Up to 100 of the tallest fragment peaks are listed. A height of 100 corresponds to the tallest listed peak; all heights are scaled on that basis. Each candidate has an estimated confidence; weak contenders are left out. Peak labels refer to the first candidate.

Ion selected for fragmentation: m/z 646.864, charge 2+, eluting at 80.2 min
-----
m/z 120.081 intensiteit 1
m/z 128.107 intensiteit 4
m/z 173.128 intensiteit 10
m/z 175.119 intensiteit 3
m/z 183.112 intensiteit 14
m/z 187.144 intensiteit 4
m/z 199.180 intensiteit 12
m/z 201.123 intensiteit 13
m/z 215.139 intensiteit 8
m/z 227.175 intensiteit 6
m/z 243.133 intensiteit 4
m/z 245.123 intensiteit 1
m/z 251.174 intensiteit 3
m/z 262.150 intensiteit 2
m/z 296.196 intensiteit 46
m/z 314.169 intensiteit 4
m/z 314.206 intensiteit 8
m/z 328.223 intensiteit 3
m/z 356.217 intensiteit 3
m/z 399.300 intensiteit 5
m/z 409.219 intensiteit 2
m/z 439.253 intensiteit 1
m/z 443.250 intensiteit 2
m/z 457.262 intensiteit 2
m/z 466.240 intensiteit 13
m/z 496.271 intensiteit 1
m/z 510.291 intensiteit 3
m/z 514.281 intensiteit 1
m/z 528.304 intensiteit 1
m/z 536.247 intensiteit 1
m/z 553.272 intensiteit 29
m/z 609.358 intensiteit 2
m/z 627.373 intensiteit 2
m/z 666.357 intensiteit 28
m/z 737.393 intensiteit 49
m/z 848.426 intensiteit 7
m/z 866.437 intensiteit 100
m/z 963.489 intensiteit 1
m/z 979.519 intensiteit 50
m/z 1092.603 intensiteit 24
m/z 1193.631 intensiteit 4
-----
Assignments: 120.081 [immonium F], 173.128 [a2], 175.119 [y1], 183.112 [b2-H2O], 187.144 [int. TL-CO], 199.180 [int. LI-CO], 201.123 [b2], 215.139 [int. TL], 227.175 [int. LI], 243.133 [int. IE], 245.123 [y2-NH3], 262.150 [y2], 296.196 [b3-H2O], 314.169 [int. IEA], 314.206 [b3], 328.223 [int. TLI], 356.217 [int. LIE], 409.219 [y3], 457.262 [int. TLIE], 466.240 [y4], 536.247 [y5-NH3], 553.272 [y5], 609.358 [b6-H2O], 627.373 [b6], 666.357 [y6], 737.393 [y7], 848.426 [y8-H2O], 866.437 [y8], 979.519 [y9], 1092.603 [y10]
Ranking:
1. VTLIEALSGFSR	very strong
Mods: none; Chemical formula: C58H97N15O18; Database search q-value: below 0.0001; From protein: Uncharacterized protein (SMACR_01899, A0A8S8ZZM3); Organism: Sordaria macrospora; Precursor neutral mass: 1291.713 Da

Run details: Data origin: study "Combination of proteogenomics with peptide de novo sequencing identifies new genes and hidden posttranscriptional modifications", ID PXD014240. The sample analysed here came from Sordaria macrospora. Conditions of this sample: strain: R19027 (wild type); genotype: wild type; genome: PRJNA391581; material: mycelium; time: 7 days; medium: BMM liquid medium; method: trypsin digestion, pH 8. Proteolysis: trypsin.